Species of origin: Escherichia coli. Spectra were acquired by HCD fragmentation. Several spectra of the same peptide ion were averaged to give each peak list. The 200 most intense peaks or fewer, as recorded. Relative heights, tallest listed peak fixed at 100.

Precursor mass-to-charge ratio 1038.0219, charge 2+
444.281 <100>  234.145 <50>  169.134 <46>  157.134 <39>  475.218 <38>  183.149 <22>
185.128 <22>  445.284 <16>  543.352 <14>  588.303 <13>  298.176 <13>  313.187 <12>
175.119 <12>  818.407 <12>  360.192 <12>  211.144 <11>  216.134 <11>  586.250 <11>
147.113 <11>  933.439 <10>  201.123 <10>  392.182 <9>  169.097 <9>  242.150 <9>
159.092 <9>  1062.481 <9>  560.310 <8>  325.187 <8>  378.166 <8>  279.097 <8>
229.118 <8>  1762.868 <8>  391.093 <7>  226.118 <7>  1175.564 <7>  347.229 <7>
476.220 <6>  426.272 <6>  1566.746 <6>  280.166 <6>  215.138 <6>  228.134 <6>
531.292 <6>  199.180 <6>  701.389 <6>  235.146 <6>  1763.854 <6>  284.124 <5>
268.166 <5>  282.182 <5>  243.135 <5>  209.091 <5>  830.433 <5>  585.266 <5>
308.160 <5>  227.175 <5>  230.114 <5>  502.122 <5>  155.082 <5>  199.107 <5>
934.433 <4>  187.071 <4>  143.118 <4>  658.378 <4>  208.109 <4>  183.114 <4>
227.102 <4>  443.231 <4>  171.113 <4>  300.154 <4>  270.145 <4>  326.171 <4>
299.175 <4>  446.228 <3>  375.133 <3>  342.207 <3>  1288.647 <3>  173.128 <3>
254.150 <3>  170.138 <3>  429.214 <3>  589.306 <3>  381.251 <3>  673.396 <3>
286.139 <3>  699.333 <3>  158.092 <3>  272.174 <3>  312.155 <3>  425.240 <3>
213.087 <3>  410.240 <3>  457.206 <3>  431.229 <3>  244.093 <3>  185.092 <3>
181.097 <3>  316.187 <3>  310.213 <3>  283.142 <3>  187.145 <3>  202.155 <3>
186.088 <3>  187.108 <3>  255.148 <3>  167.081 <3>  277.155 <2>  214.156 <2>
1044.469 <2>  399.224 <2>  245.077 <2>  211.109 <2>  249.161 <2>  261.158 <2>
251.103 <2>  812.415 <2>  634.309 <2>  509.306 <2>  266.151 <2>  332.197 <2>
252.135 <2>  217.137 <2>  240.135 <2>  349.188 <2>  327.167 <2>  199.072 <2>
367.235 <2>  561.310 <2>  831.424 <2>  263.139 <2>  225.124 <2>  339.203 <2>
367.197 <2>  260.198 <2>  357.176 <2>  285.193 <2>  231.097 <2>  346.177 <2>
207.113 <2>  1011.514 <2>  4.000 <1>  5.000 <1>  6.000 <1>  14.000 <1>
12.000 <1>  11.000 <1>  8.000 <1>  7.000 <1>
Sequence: ALQPVYDLLEN[Deamidated]C[Carbamidomethyl]DVPISK
Estimated probability: 0.99
Competing matches: none in contention
Theoretical neutral mass: 2074.0293 Da
Matched intensity: 67%
Peak labels: y1 = 147.113; a2 = 157.134; internal IS-CO = 173.128; internal IS-H2O = 183.114; internal PI-CO = 183.149; b2 = 185.128; internal LL-CO = 199.180; internal IS = 201.123; internal PI = 211.144; internal LQ-CO = 214.156; internal LE-CO = 215.138; y2-H2O = 216.134; y2-H2O+i = 217.137; internal LE-H2O = 225.124; internal QP = 226.118; internal LL = 227.175; internal DL = 229.118; y2 = 234.145; internal VY-CO = 235.146; internal LQ = 242.150; internal LE = 243.135; internal EN[Deamidated] = 245.077; internal YD-CO = 251.103; internal VY = 263.139; internal YD = 279.097; internal PIS-H2O = 280.166; a3 = 285.193; internal PIS = 298.176; internal PIS+i = 299.175; internal VPI = 310.213; internal DVP = 312.155; b3 = 313.187; internal QPV = 325.187; internal LQP = 339.203; internal DLL = 342.207; y3 = 347.229; internal PVY = 360.192; internal C[Carbamidomethyl]DV = 375.133; internal VYD = 378.166; internal N[Deamidated]C[Carbamidomethyl]D = 391.093; internal YDL = 392.182; b4 = 410.240; internal DVPI = 425.240; y4-H2O = 426.272; y4 = 444.281; y4+i = 445.284; internal PVYD = 475.218; internal PVYD+i = 476.220; b5 = 509.306; y5 = 543.352; internal PVYDL = 588.303; internal PVYDL+i = 589.306; y6 = 658.378; internal PVYDLL = 701.389; y7 = 818.407; y8 = 933.439; y8+i = 934.433; y9-H2O = 1044.469; y9 = 1062.481; y10 = 1175.564; y11 = 1288.647; y13 = 1566.746; y15 = 1762.868; y15+i = 1763.854